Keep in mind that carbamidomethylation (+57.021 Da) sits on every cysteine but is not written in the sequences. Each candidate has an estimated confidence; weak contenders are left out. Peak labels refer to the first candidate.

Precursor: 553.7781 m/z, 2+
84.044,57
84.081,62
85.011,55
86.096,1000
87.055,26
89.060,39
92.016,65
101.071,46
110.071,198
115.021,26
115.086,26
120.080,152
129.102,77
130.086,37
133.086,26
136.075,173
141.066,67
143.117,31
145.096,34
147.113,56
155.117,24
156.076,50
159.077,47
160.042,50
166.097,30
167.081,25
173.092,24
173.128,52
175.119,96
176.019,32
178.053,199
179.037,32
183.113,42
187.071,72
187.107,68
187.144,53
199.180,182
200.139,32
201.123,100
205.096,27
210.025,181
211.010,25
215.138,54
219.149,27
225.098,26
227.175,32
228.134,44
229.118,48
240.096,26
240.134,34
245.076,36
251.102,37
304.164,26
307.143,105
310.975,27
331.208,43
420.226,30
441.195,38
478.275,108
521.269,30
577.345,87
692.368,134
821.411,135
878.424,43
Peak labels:
84.044,imm E-H2O
120.080,imm F
159.077,a2
175.119,y1
187.071,b2
331.208,y3
478.275,y4
577.345,y5
692.368,y6
821.411,y7
Likeliest peptide: ADVEN[Deamidated]VFGVR [99%]
Calculated mass: 1105.5404 Da
From protein: Acrosomal protein KIAA1210 (Kiaa1210, E9Q0C6)
Neutral mass: 1105.542 Da

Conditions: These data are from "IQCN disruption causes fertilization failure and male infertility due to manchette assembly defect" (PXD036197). Source organism: Mus musculus. The sample: strain: C57BL/6J; material: testis; time: 8 weeks of age; extract: calmodulin immunoprecipitation eluate. For digestion, trypsin was used. Mass spectrometer used: Q Exactive HF. Fragment peaks have been charge-reduced to 1+ wherever their charge could be determined.